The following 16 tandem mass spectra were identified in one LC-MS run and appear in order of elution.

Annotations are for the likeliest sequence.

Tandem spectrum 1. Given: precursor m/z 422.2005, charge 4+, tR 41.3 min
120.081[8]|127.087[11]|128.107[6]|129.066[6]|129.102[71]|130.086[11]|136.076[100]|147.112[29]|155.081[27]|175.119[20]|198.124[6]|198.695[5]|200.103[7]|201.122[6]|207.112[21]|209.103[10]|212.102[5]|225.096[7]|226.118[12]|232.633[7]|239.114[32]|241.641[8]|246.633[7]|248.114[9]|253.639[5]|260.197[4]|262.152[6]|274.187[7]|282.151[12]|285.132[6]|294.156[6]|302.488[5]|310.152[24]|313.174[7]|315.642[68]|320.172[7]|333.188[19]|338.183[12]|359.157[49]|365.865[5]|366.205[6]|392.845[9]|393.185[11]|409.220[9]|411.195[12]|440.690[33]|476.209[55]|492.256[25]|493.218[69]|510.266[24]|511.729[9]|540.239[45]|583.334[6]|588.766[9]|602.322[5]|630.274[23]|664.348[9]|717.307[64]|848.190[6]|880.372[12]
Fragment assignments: 175.119 = y1, 262.152 = y2, 333.188 = y3, 493.218 = y4, 630.274 = y5, 315.642 = y5^2, 717.307 = y6, 359.157 = y6^2, 880.372 = y7, 440.690 = y7^2, 476.209 = y8^2, 511.729 = y9^2, 540.239 = y10^2, 588.766 = y11^2, 392.845 = y11^3, 201.122 = b2, 338.183 = b3, 409.220 = b4, 510.266 = b5, 664.348 = b7, 320.172 = b3-H2O, 492.256 = b5-H2O, 246.633 = b5-H2O^2, 127.087 = internal PG-CO, 129.066 = internal GA, 155.081 = internal PG, 200.103 = internal GAA, 209.103 = internal HA, 225.096 = internal SH, 226.118 = internal PGA, 239.114 = internal TH, 310.152 = internal THA, 411.195 = internal THAT, 136.076 = imm(Y)
Top hit: VTHATPGAAYSHC(+57.02)ASR - 0.99

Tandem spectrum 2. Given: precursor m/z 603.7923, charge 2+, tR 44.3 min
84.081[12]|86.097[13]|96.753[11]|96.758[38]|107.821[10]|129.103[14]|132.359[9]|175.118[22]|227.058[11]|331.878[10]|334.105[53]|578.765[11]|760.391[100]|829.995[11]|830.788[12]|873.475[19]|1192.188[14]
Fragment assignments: 175.118 = y1, 760.391 = y7, 873.475 = y8, 334.105 = b3, 84.081 = imm(K-NH3), 86.097 = imm(L/I)
Top hit: DAM(+15.99)IGEAEAKR - 0.90

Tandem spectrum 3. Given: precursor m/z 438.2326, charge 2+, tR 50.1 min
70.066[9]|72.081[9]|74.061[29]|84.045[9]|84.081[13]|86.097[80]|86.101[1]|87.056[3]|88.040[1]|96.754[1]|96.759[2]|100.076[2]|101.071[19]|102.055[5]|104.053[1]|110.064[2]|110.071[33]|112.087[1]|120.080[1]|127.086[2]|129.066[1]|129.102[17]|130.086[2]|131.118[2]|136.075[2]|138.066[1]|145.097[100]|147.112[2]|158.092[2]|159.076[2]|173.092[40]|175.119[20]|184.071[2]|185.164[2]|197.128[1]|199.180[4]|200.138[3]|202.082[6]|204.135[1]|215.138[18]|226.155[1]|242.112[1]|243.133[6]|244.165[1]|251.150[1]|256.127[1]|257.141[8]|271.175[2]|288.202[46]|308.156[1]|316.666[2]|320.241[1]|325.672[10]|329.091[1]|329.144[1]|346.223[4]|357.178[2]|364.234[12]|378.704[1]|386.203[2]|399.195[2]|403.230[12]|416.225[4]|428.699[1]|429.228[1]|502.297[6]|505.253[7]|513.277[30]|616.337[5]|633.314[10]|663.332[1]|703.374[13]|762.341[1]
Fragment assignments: 175.119 = y1, 288.202 = y2, 403.230 = y3, 502.297 = y4, 616.337 = y5, 703.374 = y6, 173.092 = b2, 158.092 = y1-NH3, 271.175 = y2-NH3, 386.203 = y3-NH3, 378.704 = y7-H2O^2, 242.112 = b3-H2O, 74.061 = a1, 145.097 = a2, 429.228 = prec-H2O^2, 159.076 = internal AS, 184.071 = internal SN-H2O, 202.082 = internal SN, 329.144 = internal NVD, 72.081 = imm(V), 86.097 = imm(L/I), 87.056 = imm(N), 88.040 = imm(D), 112.087 = imm(R-NH3)
Top hit: TASNVDLR - 0.99

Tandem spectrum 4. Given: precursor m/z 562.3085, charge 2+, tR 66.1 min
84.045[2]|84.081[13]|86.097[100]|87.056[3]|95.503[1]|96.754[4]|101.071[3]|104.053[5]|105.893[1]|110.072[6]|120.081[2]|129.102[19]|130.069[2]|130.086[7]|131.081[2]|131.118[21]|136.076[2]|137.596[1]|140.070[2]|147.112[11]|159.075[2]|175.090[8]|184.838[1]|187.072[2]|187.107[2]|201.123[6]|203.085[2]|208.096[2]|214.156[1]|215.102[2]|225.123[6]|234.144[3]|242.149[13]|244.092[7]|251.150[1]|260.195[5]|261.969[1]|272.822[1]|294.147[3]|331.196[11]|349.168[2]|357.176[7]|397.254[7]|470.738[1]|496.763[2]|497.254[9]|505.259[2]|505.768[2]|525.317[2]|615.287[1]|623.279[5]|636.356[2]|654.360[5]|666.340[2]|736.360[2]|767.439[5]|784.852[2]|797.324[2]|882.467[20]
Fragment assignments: 147.112 = y1, 260.195 = y2, 397.254 = y3, 525.317 = y4, 654.360 = y5, 767.439 = y6, 882.467 = y7, 505.768 = y8^2, 242.149 = b2, 357.176 = b3, 129.102 = y1-H2O, 130.086 = y1-NH3, 496.763 = y8-H2O^2, 497.254 = y8-NH3^2, 225.123 = b2-NH3, 214.156 = a2, 244.092 = internal QD, 251.150 = internal HI, 84.045 = imm(E-H2O), 84.081 = imm(K-NH3), 86.097 = imm(L/I), 101.071 = imm(Q), 110.072 = imm(H)
Top hit: IQDLEQHIK - 0.99

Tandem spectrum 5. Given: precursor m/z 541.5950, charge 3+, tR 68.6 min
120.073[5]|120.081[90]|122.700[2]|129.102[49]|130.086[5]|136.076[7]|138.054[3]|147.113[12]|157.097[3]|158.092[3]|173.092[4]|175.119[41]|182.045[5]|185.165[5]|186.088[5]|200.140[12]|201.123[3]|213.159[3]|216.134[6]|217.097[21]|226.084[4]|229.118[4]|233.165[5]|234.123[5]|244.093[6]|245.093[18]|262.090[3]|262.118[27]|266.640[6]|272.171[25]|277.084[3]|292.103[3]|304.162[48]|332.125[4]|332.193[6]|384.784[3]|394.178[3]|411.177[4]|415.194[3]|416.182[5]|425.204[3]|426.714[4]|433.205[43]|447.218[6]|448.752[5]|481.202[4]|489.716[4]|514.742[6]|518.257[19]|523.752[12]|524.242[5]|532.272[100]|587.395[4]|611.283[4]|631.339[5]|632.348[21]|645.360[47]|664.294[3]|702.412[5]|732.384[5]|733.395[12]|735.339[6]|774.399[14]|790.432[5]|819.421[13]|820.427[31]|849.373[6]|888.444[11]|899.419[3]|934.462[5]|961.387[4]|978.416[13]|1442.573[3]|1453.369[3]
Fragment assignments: 175.119 = y1, 304.162 = y2, 433.205 = y3, 532.272 = y4, 266.640 = y4^2, 645.360 = y5, 774.399 = y6, 888.444 = y7, 216.134 = b2, 664.294 = b6, 735.339 = b7, 849.373 = b8, 978.416 = b9, 489.716 = b9^2, 158.092 = y1-NH3, 415.194 = y3-H2O, 416.182 = y3-NH3, 961.387 = b9-NH3, 481.202 = b9-NH3^2, 173.092 = internal AT, 185.165 = internal LV-CO, 186.088 = internal AN, 201.123 = internal VE-CO, 213.159 = internal LV, 226.084 = internal NE-H2O, 229.118 = internal VE, 244.093 = internal NE, 277.084 = internal M(+15.99)E
Top hit: SKM(+15.99)EATANELVEER - 0.98

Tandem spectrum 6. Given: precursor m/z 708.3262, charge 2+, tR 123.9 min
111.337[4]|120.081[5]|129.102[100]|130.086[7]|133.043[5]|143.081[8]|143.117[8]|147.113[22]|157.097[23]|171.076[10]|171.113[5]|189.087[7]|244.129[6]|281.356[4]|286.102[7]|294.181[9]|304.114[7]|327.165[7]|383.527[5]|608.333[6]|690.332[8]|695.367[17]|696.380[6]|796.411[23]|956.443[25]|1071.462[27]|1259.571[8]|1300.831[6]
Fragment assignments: 147.113 = y1, 294.181 = y2, 608.333 = y5, 695.367 = y6, 796.411 = y7, 956.443 = y8, 1071.462 = y9, 1259.571 = y11, 157.097 = b2, 244.129 = b3, 130.086 = y1-NH3, 327.165 = b4-H2O, 129.102 = a2, 171.076 = internal ST-H2O, 189.087 = internal ST, 286.102 = internal STD-H2O, 304.114 = internal STD, 120.081 = imm(F), 133.043 = imm(C(cam))
Top hit: GVSTDC(+57.02)TSSNLFK - 0.99

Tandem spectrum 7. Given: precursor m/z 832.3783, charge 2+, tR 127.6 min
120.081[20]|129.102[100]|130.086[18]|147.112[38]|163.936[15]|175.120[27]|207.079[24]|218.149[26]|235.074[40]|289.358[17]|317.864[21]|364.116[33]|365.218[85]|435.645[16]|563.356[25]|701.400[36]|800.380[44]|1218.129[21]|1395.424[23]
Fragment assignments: 147.112 = y1, 218.149 = y2, 365.218 = y3, 563.356 = y5, 235.074 = b2, 364.116 = b3, 129.102 = y1-H2O, 130.086 = y1-NH3, 207.079 = a2, 800.380 = prec-CH4SO^2, 120.081 = imm(F)
Top hit: M(+15.99)SESDEYKDVVFAK - 0.90

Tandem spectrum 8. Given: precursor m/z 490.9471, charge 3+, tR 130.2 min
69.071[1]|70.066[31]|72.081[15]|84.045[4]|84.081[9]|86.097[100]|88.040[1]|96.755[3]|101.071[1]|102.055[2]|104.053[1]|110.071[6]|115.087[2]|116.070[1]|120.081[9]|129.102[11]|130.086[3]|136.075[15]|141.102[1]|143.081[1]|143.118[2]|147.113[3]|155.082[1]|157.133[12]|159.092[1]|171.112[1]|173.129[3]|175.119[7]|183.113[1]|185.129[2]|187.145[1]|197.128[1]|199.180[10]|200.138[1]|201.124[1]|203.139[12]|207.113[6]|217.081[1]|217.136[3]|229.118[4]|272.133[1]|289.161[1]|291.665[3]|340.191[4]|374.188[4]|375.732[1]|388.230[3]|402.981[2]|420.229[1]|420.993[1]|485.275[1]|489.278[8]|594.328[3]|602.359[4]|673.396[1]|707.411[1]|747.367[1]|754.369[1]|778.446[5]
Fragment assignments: 175.119 = y1, 289.161 = y2, 388.230 = y3, 489.278 = y4, 602.359 = y5, 673.396 = y6, 272.133 = y2-NH3, 485.275 = prec-NH3^3, 157.133 = internal AL-CO, 173.129 = internal TV-CO, 183.113 = internal TV-H2O, 185.129 = internal AL, 201.124 = internal TV, 217.081 = internal ES, 70.066 = imm(P), 72.081 = imm(V), 84.045 = imm(E-H2O), 84.081 = imm(K-NH3), 86.097 = imm(L/I), 102.055 = imm(E)
Top hit: SGVKIESPALTVNR - 0.90

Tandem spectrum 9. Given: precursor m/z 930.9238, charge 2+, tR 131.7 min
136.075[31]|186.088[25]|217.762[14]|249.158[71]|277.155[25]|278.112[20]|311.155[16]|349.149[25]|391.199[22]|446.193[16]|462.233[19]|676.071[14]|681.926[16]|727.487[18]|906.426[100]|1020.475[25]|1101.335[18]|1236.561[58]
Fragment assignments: 906.426 = y8, 1020.475 = y9, 1236.561 = y11, 277.155 = b2, 391.199 = b3, 462.233 = b4, 249.158 = a2, 186.088 = internal NA, 278.112 = internal YN, 349.149 = internal YNA, 136.075 = imm(Y)
Top hit: LYNAYSENPNYGDVNK - 0.90

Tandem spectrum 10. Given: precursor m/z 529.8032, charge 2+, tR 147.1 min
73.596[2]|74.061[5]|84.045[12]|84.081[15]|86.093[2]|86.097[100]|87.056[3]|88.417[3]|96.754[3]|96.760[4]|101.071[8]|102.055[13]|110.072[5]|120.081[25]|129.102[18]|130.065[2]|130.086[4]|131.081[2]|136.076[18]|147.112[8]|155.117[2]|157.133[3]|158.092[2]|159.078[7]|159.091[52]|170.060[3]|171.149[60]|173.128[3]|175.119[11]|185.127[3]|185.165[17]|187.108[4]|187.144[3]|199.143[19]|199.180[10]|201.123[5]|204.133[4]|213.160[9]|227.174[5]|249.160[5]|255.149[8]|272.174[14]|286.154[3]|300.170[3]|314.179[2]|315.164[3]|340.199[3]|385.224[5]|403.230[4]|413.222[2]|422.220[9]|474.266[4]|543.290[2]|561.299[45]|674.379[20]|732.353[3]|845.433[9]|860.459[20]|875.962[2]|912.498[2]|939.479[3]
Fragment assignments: 147.112 = y1, 204.133 = y2, 403.230 = y4, 474.266 = y5, 561.299 = y6, 674.379 = y7, 860.459 = y8, 199.143 = b2, 385.224 = b3, 912.498 = b9, 129.102 = y1-H2O, 130.086 = y1-NH3, 187.108 = y2-NH3, 314.179 = y3-H2O, 315.164 = y3-NH3, 543.290 = y6-H2O, 422.220 = y8-NH3^2, 171.149 = a2, 131.081 = internal SA-CO, 159.078 = internal SA, 173.128 = internal LS-CO, 201.123 = internal LS, 272.174 = internal WL-CO, 286.154 = internal VW, 300.170 = internal WL, 84.045 = imm(Q-NH3), 84.081 = imm(K-NH3), 86.097 = imm(L/I), 101.071 = imm(Q), 159.091 = imm(W)
Top hit: VVWLSAAQGK - 0.99

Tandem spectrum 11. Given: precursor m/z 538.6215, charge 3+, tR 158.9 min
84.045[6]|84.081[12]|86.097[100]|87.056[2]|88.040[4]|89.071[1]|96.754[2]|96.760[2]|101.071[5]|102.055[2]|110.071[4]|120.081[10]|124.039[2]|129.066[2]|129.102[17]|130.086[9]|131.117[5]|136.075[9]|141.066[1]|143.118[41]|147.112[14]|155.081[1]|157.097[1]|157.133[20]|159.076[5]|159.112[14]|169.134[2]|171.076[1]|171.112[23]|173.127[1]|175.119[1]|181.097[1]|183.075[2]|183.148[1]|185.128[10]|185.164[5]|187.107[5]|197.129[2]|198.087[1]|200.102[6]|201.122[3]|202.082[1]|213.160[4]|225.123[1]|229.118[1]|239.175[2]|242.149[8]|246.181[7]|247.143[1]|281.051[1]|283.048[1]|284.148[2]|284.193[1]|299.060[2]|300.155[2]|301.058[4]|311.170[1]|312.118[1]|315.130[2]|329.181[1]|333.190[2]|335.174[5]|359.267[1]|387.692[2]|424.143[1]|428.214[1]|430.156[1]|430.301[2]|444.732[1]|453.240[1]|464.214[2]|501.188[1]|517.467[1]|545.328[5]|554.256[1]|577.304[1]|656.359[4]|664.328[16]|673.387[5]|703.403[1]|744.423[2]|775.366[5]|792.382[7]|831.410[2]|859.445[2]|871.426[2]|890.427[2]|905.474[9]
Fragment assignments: 147.112 = y1, 246.181 = y2, 359.267 = y3, 430.301 = y4, 545.328 = y5, 673.387 = y6, 744.423 = y7, 859.445 = y8, 185.128 = b2, 129.102 = y1-H2O, 130.086 = y1-NH3, 656.359 = y6-NH3, 157.133 = a2, 300.155 = internal LDA, 315.130 = internal DAQ, 428.214 = internal LDAQ, 430.156 = internal DAQD, 84.045 = imm(Q-NH3), 84.081 = imm(K-NH3), 86.097 = imm(L/I), 87.056 = imm(N), 88.040 = imm(D), 101.071 = imm(Q)
Top hit: ALAQNSGLDAQDAIVK - 0.99
Probable second peptide in the scan: AVLQSLEGMK (2+, m/z 538.29): 171.112 = b2, 335.174 = y3, 464.214 = y4, 577.304 = y5, 664.328 = y6, 905.474 = y8

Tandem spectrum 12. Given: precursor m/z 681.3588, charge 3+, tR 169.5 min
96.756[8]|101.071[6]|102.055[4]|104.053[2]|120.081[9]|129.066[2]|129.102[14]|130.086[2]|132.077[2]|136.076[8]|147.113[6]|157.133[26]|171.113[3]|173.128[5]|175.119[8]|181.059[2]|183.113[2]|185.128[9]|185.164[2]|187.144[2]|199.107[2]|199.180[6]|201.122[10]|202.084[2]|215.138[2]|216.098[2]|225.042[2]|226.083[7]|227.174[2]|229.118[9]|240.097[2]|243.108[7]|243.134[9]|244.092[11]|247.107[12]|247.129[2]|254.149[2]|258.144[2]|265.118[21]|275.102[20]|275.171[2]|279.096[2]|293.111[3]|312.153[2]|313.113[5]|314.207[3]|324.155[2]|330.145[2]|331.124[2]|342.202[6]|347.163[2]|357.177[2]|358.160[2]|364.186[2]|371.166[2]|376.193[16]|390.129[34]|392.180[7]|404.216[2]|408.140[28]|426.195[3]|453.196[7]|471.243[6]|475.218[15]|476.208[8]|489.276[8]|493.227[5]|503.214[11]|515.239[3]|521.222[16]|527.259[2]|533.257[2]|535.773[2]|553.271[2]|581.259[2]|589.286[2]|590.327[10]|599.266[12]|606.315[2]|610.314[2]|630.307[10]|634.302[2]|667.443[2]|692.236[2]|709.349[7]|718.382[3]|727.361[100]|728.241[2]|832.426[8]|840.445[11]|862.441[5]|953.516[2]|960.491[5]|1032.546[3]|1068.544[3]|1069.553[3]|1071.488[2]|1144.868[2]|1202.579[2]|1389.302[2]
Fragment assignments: 175.119 = y1, 376.193 = y3, 489.276 = y4, 590.327 = y5, 718.382 = y6, 832.426 = y7, 960.491 = y8, 1202.579 = y10, 185.128 = b2, 515.239 = b5, 535.773 = y9-H2O^2, 610.314 = b6-H2O, 157.133 = a2, 101.071 = imm(Q), 102.055 = imm(E)
Top hit: AINESILVNQQNQTISNR - 0.99
Probable second peptide in the scan: EYDLLPPEEQK (2+, m/z 680.83): 147.113 = y1, 275.171 = y2, 293.111 = b2, 404.216 = y3, 408.140 = b3, 521.222 = b4, 533.257 = y4, 630.307 = y5, 727.361 = y6, 840.445 = y7

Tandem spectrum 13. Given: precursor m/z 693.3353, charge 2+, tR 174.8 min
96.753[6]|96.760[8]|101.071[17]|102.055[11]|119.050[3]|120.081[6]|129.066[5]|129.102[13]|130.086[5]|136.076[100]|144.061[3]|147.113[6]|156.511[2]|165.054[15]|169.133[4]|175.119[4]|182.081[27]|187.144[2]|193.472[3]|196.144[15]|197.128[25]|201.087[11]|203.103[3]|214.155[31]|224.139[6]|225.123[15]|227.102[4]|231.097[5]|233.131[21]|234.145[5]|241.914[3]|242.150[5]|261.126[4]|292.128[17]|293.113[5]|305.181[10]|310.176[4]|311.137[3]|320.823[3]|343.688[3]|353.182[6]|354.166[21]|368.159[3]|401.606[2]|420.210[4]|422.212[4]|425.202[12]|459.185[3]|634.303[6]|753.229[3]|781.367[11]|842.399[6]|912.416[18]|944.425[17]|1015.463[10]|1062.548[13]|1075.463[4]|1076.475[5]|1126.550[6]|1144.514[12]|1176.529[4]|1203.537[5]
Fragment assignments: 147.113 = y1, 234.145 = y2, 305.181 = y3, 420.210 = y4, 634.303 = y6, 781.367 = y7, 1015.463 = y9, 1144.514 = y10, 242.150 = b2, 129.102 = y1-H2O, 130.086 = y1-NH3, 224.139 = b2-H2O, 225.123 = b2-NH3, 353.182 = b3-H2O, 354.166 = b3-NH3, 425.202 = b4-NH3, 101.071 = a1, 214.155 = a2, 201.087 = internal EA, 311.137 = internal YF, 102.055 = imm(E), 120.081 = imm(F), 136.076 = imm(Y)
Top hit: QIEAYFVDDASK - 0.99

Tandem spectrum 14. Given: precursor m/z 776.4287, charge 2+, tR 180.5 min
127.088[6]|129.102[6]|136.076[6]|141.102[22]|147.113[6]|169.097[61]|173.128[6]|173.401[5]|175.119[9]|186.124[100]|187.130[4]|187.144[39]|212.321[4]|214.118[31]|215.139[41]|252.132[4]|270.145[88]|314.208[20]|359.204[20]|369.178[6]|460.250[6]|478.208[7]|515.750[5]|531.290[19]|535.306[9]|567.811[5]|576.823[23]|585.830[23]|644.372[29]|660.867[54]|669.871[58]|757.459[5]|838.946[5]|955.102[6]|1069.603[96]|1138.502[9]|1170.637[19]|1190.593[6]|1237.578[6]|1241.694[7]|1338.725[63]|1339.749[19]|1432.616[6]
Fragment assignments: 175.119 = y1, 359.204 = y3, 460.250 = y4, 531.290 = y5, 644.372 = y6, 757.459 = y7, 1069.603 = y10, 535.306 = y10^2, 1170.637 = y11, 585.830 = y11^2, 1241.694 = y12, 1338.725 = y13, 669.871 = y13^2, 214.118 = b2, 576.823 = y11-H2O^2, 660.867 = y13-H2O^2, 186.124 = a2, 141.102 = internal PA-CO, 169.097 = internal PA, 187.144 = internal TL-CO, 215.139 = internal TL, 270.145 = internal PAT
Top hit: NVPATPNTLLATPSR - 0.99

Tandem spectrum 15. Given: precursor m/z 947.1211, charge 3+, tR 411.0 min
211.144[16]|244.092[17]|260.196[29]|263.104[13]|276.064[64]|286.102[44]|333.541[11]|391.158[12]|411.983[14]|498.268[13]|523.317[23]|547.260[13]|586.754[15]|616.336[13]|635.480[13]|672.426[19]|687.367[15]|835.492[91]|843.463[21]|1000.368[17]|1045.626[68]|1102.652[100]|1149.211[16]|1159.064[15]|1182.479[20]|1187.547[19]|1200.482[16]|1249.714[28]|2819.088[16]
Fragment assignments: 260.196 = y2, 672.426 = y6, 835.492 = y7, 1045.626 = y9, 523.317 = y9^2, 1102.652 = y10, 1249.714 = y11, 276.064 = b2, 1000.368 = b8, 1200.482 = b10, 1182.479 = b10-H2O, 211.144 = internal PI, 244.092 = internal DQ, 263.104 = internal FD, 391.158 = internal FDQ, 616.336 = internal PIYEL, 687.367 = internal PIYELA
Top hit: DC(+57.02)TEEDLHSLFDQFGPIYELAVIK - 0.90

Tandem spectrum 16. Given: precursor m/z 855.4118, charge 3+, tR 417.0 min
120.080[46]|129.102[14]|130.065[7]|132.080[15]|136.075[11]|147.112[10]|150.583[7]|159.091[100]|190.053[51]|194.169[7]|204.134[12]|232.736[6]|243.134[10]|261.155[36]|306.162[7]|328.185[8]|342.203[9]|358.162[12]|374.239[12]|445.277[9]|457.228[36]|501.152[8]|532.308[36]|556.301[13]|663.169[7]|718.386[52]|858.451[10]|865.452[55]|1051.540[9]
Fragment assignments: 147.112 = y1, 204.134 = y2, 261.155 = y3, 374.239 = y4, 445.277 = y5, 532.308 = y6, 718.386 = y7, 865.452 = y8, 1051.540 = y9, 328.185 = b3, 457.228 = b4, 556.301 = b5, 129.102 = y1-H2O, 243.134 = internal IE, 342.203 = internal IEV, 358.162 = internal DIE, 120.080 = imm(F), 159.091 = imm(W)
Top hit: VDIEVINEDDELEWFWSALGGK - 0.99

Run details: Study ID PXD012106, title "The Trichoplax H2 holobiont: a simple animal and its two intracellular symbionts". Biological source: Trichoplax sp. H2. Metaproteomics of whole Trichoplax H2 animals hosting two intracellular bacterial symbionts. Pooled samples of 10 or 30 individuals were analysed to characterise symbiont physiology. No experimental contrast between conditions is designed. Experimental condition: material: whole animals. Digestion was done with trypsin. The peptide ions were fragmented by HCD; the mass spectrometer was Q Exactive.